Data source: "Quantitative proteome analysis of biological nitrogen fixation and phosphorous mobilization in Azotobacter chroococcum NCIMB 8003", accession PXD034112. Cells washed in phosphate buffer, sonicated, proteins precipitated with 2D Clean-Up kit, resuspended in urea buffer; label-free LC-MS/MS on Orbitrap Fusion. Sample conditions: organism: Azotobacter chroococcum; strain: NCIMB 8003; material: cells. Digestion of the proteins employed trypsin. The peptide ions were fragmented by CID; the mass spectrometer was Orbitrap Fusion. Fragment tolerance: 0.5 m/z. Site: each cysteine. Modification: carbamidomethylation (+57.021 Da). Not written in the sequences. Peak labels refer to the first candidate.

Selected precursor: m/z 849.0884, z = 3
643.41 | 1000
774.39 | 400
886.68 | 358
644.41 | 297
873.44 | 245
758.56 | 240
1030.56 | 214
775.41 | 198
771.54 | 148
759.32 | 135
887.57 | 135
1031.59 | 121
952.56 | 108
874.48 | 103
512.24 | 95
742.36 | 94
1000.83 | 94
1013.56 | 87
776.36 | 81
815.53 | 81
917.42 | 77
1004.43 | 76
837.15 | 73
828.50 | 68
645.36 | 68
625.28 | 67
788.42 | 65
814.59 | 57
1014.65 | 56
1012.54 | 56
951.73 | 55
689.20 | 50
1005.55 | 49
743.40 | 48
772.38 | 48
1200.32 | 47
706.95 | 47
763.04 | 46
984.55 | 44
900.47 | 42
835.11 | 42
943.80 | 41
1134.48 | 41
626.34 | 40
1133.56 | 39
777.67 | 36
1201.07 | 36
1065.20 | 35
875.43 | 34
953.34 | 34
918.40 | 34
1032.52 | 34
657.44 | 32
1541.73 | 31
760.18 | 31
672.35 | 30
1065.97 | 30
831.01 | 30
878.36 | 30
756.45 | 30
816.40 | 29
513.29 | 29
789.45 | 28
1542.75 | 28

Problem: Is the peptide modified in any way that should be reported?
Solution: No, there is none to report.

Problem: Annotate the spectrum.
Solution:
  643.41 y6
  774.39 y7
  873.44 y8
  1004.43 y9
  1133.56 y10
  758.56 y14++
  1065.20 y20++
  788.42 b8
  917.42 b9
  1030.56 b10
  657.44 b13++
  706.95 b14++
  1541.73 b15
  771.54 b15++
  886.68 b17++
  1000.83 b19++
  625.28 y6-H2O
  756.45 y7-H2O
  672.35 b7-NH3
  900.47 b9-NH3
  1012.54 b10-H2O
  1013.56 b10-NH3
  1134.48 b22-H2O++
  644.41 y6 iso1
  775.41 y7 iso1
  789.45 b8 iso1
  874.48 y8 iso1
  918.40 b9 iso1
  1031.59 b10 iso1
  1542.75 b15 iso1

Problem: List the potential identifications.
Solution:
  TTDVTGNVELPEGVEMVMPGDNIK - 99%

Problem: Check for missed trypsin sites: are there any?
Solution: None were missed.

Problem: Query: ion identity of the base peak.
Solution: That's y6 at m/z 643.41, in other words the last 6 residues (PGDNIK), charge 1+.